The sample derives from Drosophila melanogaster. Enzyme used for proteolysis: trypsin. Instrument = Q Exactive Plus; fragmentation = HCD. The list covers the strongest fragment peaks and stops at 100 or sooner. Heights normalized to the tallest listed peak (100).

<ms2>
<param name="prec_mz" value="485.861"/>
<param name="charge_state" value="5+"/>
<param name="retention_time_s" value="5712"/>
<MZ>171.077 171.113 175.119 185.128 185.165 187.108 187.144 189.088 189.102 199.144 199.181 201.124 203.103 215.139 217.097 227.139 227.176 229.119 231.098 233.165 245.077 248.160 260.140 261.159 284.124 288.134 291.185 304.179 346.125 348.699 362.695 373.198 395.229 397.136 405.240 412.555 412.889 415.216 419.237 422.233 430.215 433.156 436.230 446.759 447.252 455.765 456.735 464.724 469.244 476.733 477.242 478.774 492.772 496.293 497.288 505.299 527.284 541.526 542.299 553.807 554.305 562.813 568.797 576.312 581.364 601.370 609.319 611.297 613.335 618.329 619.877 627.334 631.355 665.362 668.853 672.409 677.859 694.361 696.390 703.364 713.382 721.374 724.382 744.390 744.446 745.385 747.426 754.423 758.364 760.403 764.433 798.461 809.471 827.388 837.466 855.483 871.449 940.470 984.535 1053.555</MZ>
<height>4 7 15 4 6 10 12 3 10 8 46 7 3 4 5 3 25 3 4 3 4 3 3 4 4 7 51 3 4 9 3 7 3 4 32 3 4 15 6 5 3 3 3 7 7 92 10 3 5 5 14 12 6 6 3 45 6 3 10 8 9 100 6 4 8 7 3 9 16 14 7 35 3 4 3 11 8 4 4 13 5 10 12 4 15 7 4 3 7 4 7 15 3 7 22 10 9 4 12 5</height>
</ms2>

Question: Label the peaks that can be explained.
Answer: 171.077: int(ST-H2O); 171.113: int(GL); 175.119: y1; 187.144: int(TL-CO); 189.088: int(ST); 199.181: a2; 201.124: int(VT); 203.103: int(TE-CO); 215.139: int(TL); 227.176: b2; 229.119: int(LD); 231.098: int(TE); 233.165: int(LF-CO); 245.077: int(ED); 261.159: int(LF); 291.185: y4++; 304.179: y7+++; 346.125: int(TED); 348.699: y5++; 362.695: b7++; 405.240: y6++; 419.237: b8++; 433.156: int(STED); 446.759: y7-H2O++; 447.252: y7-NH3++; 455.765: y7++; 492.772: b9++; 496.293: y8-H2O++; 505.299: y8++; 527.284: b10-H2O++; 553.807: y9-H2O++; 554.305: y9-NH3++; 562.813: y9++; 581.364: y4; 618.329: y10-H2O++; 627.334: y10++; 668.853: y11-H2O++; 677.859: y11++; 696.390: y5; 721.374: y12++; 724.382: b7; 809.471: y6; 837.466: b8; 871.449: y15-NH3++; 984.535: b9; 1053.555: b10-H2O

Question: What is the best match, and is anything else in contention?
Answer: ILVM[+15.9949]HGGLFSTEDVTLDHIRR (prob. 99%)